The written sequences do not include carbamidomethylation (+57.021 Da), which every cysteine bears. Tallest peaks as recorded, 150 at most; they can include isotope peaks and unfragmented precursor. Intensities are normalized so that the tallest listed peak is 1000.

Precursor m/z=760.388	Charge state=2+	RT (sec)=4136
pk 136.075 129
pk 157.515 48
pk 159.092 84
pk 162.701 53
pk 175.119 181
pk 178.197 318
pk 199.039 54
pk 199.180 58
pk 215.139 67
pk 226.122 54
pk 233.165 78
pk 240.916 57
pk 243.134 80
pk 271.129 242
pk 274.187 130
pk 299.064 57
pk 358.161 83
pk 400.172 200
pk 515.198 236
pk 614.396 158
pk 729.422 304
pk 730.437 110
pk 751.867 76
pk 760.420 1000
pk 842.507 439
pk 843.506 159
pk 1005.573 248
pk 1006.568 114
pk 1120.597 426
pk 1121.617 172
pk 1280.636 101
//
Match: [Formyl]-ELEDYIDNLLVR (confidence 0.90)
PTMs: formylation on the N-terminus; Elemental formula: C67H106N16O24; Theoretical neutral mass: 1518.7566 Da; Intensity explained: 58%; Cleavages seen: 8 of 11; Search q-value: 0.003; Neutral mass: 1518.761 Da; Stretches of unproven order: E1-L2, N8-L10
Interpreted peaks:
m/z 136.075: imm Y
m/z 175.119: y1+
m/z 243.134: a2+
m/z 271.129: b2+
m/z 274.187: y2+
m/z 358.161: internal-LED
m/z 400.172: b3+
m/z 515.198: b4+
m/z 614.396: y5+
m/z 729.422: y6+
m/z 751.867: precursor-NH3++
m/z 842.507: y7+
m/z 843.506: y7+ M+1
m/z 1005.573: y8+
m/z 1006.568: y8+ M+1
m/z 1120.597: y9+

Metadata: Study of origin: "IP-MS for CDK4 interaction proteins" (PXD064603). Biological source: Homo sapiens. Recorded for this sample: strain: HEK-293T; material: cells; genotype: Flag empty vector; treatment: anti-Flag immunoprecipitation; time: 48 h after transfection; extract: Flag M2-agarose pull-down, SDS-PAGE. The proteins underwent trypsin digestion. Acquisition details: instrument Orbitrap Fusion Lumos, fragmentation HCD.